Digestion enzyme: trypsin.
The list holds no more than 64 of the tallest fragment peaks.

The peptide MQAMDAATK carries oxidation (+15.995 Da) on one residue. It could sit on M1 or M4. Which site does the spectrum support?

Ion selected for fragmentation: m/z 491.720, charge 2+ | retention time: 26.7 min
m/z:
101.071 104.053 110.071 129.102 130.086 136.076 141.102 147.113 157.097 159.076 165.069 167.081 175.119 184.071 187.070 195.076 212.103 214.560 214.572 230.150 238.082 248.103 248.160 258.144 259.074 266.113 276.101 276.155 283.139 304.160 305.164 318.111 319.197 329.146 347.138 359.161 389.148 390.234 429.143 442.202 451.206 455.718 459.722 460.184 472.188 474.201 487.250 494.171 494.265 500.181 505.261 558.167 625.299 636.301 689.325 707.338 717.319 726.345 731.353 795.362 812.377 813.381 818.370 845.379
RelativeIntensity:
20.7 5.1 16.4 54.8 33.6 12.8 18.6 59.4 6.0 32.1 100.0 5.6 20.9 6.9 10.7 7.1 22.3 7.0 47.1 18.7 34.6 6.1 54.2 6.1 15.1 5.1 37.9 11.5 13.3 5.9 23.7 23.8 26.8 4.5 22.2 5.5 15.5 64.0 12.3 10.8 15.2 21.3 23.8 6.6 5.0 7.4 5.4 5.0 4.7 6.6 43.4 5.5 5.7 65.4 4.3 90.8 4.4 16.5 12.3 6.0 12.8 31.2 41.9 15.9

M1, not M4, is consistent with b2 at 276.101, y6 at 636.301 and y7 at 707.338. The site turns out to be M1: M[Oxidation]QAMDAATK.

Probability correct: 99%
Ions assigned: 101.071: imm. Q; 104.053: imm. M; 129.102: y1-H2O; 130.086: y1-NH3; 147.113: y1; 159.076: internal DA-CO; 187.070: internal DA; 212.103: b2-CH4SO; 230.150: y2-H2O; 248.103: a2; 248.160: y2; 259.074: b2-NH3; 276.101: b2; 283.139: b3-CH4SO; 318.111: internal AMD; 319.197: y3; 347.138: b3; 389.148: internal AMDA; 390.234: y4; 459.722: precursor-CH4SO^2+; 487.250: y5-H2O; 505.261: y5; 636.301: y6; 689.325: y7-H2O; 707.338: y7; 818.370: y8-NH3